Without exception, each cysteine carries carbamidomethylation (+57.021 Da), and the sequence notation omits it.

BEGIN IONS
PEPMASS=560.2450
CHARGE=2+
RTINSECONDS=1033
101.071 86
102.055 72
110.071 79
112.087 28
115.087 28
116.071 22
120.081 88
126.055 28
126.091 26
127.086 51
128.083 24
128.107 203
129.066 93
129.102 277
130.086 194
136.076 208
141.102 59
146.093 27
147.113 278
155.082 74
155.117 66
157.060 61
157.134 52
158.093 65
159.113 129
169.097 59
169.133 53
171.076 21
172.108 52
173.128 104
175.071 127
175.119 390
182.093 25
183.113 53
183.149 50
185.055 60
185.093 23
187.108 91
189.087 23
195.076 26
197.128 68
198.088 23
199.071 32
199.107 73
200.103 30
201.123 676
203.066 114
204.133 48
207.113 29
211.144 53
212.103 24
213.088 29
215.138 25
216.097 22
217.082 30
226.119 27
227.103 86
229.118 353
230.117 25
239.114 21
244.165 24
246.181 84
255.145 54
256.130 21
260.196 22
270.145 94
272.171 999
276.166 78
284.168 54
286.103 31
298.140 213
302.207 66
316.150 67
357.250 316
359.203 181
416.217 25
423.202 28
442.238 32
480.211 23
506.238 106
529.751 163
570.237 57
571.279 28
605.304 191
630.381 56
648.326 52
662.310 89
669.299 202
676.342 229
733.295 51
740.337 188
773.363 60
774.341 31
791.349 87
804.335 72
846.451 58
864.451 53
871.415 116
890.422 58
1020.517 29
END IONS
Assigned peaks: 175.119 (y1), 276.166 (y2), 423.202 (y3), 570.237 (y4), 733.295 (y5), 804.335 (y6), 203.066 (b2), 316.150 (b3), 158.093 (y1-NH3), 359.203 (y3-CH4SO), 506.238 (y4-CH4SO), 669.299 (y5-CH4SO), 740.337 (y6-CH4SO), 185.055 (b2-H2O), 298.140 (b3-H2O), 175.071 (a2), 112.087 (imm(R-NH3)), 136.076 (imm(Y))
Suggested sequence: DSLAYM(+15.99)M(+15.99)TR (confidence 99%)
Precursor mass error: +1.6 ppm; Matched intensity: 23%; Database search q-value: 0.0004; Protein: Clathrin heavy chain linker core motif domain-containing protein (PTTT1_LOCUS16091, A0A8J9S407); Organism: Phaeodactylum tricornutum; Measured neutral mass: 1118.475 Da; Order taken from the database: D1-S2

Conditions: The biological source of the sample is Phaeodactylum tricornutum. Sample details: strain: Pt1 CCMP2561; material: cells; time: 7 days. Protease for the digest: trypsin. Acquisition: HCD on Q Exactive HF.